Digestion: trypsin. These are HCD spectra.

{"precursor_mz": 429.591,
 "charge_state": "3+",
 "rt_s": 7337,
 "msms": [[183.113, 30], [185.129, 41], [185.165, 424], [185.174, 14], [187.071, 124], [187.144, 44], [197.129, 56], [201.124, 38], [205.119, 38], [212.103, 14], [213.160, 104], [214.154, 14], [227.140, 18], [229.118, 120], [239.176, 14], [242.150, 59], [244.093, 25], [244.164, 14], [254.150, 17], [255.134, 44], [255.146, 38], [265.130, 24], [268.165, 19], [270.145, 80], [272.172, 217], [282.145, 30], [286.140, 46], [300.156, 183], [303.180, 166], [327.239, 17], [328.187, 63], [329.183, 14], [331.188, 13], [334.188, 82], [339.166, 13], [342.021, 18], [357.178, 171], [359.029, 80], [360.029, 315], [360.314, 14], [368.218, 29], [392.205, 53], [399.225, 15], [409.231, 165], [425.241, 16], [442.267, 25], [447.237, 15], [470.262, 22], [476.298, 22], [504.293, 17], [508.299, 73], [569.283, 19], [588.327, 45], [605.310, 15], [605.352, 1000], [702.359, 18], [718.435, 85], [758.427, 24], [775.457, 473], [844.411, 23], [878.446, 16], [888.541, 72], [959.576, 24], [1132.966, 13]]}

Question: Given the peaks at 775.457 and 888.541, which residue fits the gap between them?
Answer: A residue mass of 113.084, that of leucine or isoleucine (L/I), matches the observed gap of 113.084.

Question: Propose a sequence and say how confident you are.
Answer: VLDALGLPVHPR
Estimated probability: 99%

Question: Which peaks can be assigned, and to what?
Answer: 185.129 internal-AL, 185.165 a(2), 187.071 internal-DA, 197.129 internal-PV, 201.124 internal-LD-CO, 205.119 y(3) 2+, 213.160 b(2), 229.118 internal-LD, 242.150 internal-ALG, 255.146 y(2)-NH3, 268.165 internal-GLP, 272.172 y(2), 300.156 internal-LDA, 303.180 y(5) 2+, 328.187 b(3), 334.188 internal-PVH, 357.178 internal-DALG, 392.205 y(3)-NH3, 399.225 b(4), 409.231 y(3), 508.299 y(4), 588.327 y(5)-NH3, 605.352 y(5), 718.435 y(6), 758.427 y(7)-NH3, 775.457 y(7), 888.541 y(8), 959.576 y(9)